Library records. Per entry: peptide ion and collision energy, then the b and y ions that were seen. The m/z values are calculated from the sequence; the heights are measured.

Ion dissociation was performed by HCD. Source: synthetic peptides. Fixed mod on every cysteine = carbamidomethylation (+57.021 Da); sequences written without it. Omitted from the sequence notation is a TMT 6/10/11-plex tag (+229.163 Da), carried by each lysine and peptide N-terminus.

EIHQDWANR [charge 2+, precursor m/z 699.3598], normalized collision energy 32
546.278(1.000) y4,
852.441(0.730) b5,
359.213(0.330) b1,
926.423(0.240) y7,
472.297(0.220) b2,
175.119(0.200) y1,
1039.507(0.200) y8,
426.724(0.140) b5++,
555.282(0.140) b7++,
609.356(0.130) b3,
1223.601(0.120) b8,
789.364(0.100) y6,
612.304(0.080) b8++,
661.305(0.080) y5,
519.764(0.070) b6++,
737.414(0.060) b4,
1038.521(0.040) b6,
1109.558(0.040) b7,
360.199(0.030) y3

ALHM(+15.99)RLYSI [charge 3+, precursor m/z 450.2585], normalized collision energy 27
609.337(1.000) b8++,
565.821(0.850) b7++,
132.102(0.490) y1,
414.291(0.460) b2,
219.134(0.430) y2,
276.179(0.370) b3++,
484.289(0.300) b6++,
110.071(0.260) imm(H),
427.747(0.220) b5++,
798.418(0.170) y6,
651.382(0.100) y5,
301.207(0.070) b1,
468.242(0.070) y7++,
349.696(0.060) b4++,
551.350(0.050) b3,
382.197(0.030) y3

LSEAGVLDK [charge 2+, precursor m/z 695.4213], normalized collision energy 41
376.276(1.000) y1,
687.387(0.570) b5,
559.329(0.500) b3,
343.254(0.460) b1,
786.456(0.290) b6,
430.286(0.270) b2,
604.387(0.270) y3,
630.366(0.270) b4,
491.303(0.250) y2,
1014.567(0.200) b8,
760.477(0.150) y5,
831.514(0.150) y6,
1047.588(0.130) y8,
899.540(0.100) b7,
703.455(0.060) y4,
960.556(0.040) y7